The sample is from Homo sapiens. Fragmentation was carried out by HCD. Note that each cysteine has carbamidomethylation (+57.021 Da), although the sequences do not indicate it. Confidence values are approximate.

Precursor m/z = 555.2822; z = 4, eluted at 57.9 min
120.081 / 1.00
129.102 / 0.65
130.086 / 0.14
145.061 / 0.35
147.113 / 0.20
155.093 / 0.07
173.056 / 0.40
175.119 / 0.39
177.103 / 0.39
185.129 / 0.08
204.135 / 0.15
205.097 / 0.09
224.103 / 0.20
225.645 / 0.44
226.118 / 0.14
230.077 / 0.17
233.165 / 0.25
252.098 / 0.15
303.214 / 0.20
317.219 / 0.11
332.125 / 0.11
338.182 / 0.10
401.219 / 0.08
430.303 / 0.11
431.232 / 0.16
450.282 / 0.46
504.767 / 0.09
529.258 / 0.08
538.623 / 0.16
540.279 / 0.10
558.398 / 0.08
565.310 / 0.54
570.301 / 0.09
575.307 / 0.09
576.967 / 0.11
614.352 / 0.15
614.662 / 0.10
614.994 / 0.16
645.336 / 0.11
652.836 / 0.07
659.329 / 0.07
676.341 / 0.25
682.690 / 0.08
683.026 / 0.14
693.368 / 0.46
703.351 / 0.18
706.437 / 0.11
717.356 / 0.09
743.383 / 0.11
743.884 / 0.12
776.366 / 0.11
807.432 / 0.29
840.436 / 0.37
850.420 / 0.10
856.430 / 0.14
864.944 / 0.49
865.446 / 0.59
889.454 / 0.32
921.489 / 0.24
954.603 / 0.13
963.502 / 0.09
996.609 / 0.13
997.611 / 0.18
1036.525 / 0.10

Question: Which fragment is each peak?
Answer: {"175.119": "y1 +R", "303.214": "y2 +K", "450.282": "y3 +F", "225.645": "y3²⁺", "565.310": "y4 +D", "693.368": "y5 +Q", "840.436": "y6 +F", "743.383": "y11²⁺", "807.432": "y12²⁺ +K", "538.623": "y12³⁺", "864.944": "y13²⁺ +D", "576.967": "y13³⁺", "921.489": "y14²⁺ +I", "614.662": "y14³⁺", "682.690": "y16³⁺ +GF", "173.056": "b1 +[+43.0058]-E", "230.077": "b2 +G", "676.341": "y5-NH3", "338.182": "y5-H2O²⁺", "856.430": "y13-NH3²⁺", "145.061": "a1", "177.103": "internal-GF-CO", "205.097": "internal-GF", "120.081": "imm(F)", "614.994": "y14³⁺+i", "683.026": "y16³⁺+i", "743.884": "y11²⁺+i", "865.446": "y13²⁺+i"}

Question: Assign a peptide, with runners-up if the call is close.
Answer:
1) [+43.0058]-EGFIDKNRDFLFQDFKR (high, 99%)

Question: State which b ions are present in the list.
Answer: b1 and b2.

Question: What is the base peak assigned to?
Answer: m/z 120.081 = imm(F); the immonium ion of phenylalanine.